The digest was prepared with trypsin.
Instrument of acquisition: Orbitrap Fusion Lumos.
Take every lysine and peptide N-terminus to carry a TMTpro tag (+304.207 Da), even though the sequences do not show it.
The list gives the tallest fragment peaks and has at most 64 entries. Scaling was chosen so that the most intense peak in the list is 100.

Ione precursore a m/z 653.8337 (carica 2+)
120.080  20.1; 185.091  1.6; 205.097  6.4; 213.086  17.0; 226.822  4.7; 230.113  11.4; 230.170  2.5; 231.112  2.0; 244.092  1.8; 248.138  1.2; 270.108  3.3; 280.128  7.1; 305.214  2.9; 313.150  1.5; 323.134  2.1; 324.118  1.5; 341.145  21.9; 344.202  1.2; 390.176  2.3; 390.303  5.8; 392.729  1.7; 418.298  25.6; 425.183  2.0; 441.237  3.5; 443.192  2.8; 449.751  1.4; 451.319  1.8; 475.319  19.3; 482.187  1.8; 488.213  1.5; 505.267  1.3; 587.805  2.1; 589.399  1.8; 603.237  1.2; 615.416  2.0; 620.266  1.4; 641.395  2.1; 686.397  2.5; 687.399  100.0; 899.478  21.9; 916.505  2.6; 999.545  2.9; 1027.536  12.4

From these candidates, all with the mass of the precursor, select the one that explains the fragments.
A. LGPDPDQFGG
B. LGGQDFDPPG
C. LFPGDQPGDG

A, which is LGPDPDQFGG. Matched b and y fragment ions: 7 for A, 2 for B and 1 for C.

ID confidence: very high
Labelled peaks: 687.399: b4, 418.298: b1, 341.145: internal PDQ, 899.478: b6, 120.080: imm. F, 475.319: b2, 213.086: internal PD, 1027.536: b7, 280.128: y3, 205.097: internal FG, 390.303: a1, 270.108: internal GPD, 305.214: cleaved tag, 999.545: a7, 390.176: y4-H2O, 244.092: internal DQ, 185.091: internal PD-CO, 488.213: internal PDQF, 620.266: y6, 603.237: y6-NH3